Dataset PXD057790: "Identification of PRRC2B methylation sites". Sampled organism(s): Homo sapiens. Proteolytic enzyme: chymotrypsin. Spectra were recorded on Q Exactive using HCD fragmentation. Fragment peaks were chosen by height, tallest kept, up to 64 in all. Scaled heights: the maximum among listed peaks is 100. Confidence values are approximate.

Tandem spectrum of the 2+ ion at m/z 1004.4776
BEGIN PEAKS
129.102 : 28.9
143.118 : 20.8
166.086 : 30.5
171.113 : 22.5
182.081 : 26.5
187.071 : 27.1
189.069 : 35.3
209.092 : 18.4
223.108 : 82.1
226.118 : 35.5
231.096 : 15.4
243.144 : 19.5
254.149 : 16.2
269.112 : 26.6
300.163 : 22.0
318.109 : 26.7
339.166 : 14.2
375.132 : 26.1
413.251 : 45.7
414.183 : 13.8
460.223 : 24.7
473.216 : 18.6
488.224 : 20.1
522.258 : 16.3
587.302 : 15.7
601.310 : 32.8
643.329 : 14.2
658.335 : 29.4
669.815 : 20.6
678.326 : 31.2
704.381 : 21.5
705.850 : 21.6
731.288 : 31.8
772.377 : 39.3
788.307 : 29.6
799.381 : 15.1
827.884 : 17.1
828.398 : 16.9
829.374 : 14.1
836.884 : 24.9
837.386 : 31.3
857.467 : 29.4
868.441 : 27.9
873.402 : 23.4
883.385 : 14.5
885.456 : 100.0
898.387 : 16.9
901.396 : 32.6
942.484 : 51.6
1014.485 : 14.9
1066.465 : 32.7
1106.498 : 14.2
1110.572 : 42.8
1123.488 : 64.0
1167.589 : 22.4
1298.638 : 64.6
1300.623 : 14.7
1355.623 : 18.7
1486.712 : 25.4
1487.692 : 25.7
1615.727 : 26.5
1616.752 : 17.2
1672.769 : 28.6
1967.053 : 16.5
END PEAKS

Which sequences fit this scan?
NKGIGMGNIGPAGMGMEGIGF
Certainty: confident

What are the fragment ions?
int. GI-CO (143.118); y1+ (166.086); int. GI (171.113); int. EG (187.071); int. GM (189.069); y2+ (223.108); b2-NH3+ (226.118); b2+ (243.144); b3+ (300.163); int. GMEG (375.132); b4+ (413.251); int. PAGMG (414.183); y5+ (522.258); b6+ (601.310); b7+ (658.335); b15-NH3++ (669.815); b15++ (678.326); b8+ (772.377); b17-H2O++ (799.381); b18-H2O++ (827.884); b18++ (836.884); b18++ isotope (837.386); a9+ (857.467); b9-NH3+ (868.441); b9+ (885.456); y9+ (898.387); b10+ (942.484); y11+ (1066.465); b12+ (1110.572); y12+ (1123.488); b13+ (1167.589); b14+ (1298.638); b16+ (1486.712); b17+ (1615.727); b18+ (1672.769)

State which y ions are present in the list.
y1, y2, y5, y9, y11 and y12.

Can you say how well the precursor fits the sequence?
The calculated m/z is 1004.4761, so the error is +1.5 ppm.